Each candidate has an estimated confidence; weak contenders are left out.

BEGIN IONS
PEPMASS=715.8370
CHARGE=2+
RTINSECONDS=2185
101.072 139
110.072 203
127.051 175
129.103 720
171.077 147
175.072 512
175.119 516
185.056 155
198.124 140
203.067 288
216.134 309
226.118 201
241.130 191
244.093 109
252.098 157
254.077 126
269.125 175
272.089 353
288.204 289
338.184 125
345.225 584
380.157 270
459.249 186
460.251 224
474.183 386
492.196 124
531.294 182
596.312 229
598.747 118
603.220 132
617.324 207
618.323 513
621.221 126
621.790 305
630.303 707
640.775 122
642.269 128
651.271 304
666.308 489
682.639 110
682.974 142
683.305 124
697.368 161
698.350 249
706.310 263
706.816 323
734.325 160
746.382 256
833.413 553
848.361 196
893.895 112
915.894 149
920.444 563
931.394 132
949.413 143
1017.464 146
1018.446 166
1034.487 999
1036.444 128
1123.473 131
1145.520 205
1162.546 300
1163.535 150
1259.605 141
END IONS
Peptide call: (cam)-NPQNSSQSADGLR
P(correct): 70%
Measured neutral mass: 1429.659 Da
Annotated peaks: 101.072: imm(Q), 175.072: int SS, 175.119: y1, 198.124: int PQ-CO, 226.118: int PQ, 241.130: a2, 244.093: int ADG, 252.098: b2-NH3, 269.125: b2, 288.204: y2, 345.225: y3, 380.157: b3-NH3, 460.251: y4, 531.294: y5, 618.323: y6, 621.790: y12-NH3^2+, 630.303: y12^2+, 746.382: y7, 833.413: y8, 920.444: y9, 1017.464: y10-NH3, 1034.487: y10, 1145.520: y11-NH3, 1162.546: y11, 1259.605: y12

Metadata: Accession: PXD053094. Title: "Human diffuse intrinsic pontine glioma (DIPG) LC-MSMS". The specimen is from Homo sapiens. Sample details: material: anti-Flag immunoprecipitate from whole-cell lysate; extract: Flag affinity pull-down, SDS-PAGE gel bands. The proteins underwent trypsin digestion. Acquisition: HCD on Q Exactive HF.